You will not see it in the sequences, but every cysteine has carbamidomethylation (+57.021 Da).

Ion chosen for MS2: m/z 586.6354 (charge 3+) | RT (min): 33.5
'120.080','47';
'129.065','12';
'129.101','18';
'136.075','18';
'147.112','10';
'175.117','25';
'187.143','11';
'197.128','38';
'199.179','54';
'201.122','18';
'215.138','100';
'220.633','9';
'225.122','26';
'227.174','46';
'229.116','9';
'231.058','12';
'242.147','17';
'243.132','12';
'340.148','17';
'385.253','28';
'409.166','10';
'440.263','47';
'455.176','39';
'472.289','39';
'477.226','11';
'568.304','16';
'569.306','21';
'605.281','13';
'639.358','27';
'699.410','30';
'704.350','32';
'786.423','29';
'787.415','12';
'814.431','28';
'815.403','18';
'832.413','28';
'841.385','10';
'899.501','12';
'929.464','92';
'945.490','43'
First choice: NSQVQNTSIFAQPAPR (prob. 90%)
Molecular formula: C75H120N24O25; Theoretical neutral mass: 1756.8856 Da; Share of listed intensity explained: 19%; Protein: M-phase inducer phosphatase cdc-25.1 (cdc-25.1, O44552)
Fragment matches: 120.08: imm(F), 175.12: y1+, 220.63: y4++, 440.26: y4+, 639.36: y6+, 786.42: y7+, 841.39: b8-H2O+, 899.50: y8+

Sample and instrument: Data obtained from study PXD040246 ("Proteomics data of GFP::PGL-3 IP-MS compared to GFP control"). The sample is from Caenorhabditis elegans. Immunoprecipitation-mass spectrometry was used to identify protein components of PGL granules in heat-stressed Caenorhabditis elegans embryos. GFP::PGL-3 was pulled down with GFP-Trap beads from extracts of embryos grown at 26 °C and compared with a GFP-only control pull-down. The sample: material: embryos; treatment: heat stress (26 °C); extract: GFP-Trap immunoprecipitation. Enzyme: trypsin. The peptide ions were fragmented by HCD; the mass spectrometer was Orbitrap Exploris 480.